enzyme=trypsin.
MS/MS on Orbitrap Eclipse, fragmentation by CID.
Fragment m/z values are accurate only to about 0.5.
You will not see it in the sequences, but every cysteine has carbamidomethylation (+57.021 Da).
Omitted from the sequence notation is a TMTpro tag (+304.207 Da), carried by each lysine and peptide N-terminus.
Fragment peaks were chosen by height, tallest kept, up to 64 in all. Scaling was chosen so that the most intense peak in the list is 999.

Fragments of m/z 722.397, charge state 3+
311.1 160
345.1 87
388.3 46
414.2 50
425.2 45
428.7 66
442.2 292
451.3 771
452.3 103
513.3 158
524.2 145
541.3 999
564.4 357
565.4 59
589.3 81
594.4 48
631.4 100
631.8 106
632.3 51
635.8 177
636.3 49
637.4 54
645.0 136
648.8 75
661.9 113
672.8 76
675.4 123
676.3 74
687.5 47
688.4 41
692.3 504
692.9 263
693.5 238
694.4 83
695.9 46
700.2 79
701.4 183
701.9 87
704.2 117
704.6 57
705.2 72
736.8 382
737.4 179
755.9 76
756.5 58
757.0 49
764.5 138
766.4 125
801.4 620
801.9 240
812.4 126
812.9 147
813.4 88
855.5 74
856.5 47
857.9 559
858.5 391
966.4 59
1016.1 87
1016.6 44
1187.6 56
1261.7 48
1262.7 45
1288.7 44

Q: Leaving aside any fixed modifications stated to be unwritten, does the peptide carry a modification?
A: No, nothing to report.

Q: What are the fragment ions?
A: 451.3: y1 | 564.4: y2 | 764.5: y4 | 1187.6: b7 | 594.4: b7++ | 1288.7: b8 | 645.0: b8++ | 701.4: b9++ | 736.8: b10++ | 801.4: b11++ | 857.9: b12++ | 675.4: y3-H2O | 635.8: b8-H2O++ | 692.3: b9-H2O++ | 452.3: y1 M+1 | 565.4: y2 M+1

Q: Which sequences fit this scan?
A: GWFTEDFTLAELK, almost certain

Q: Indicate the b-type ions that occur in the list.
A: b7, b8, b9, b10, b11 and b12.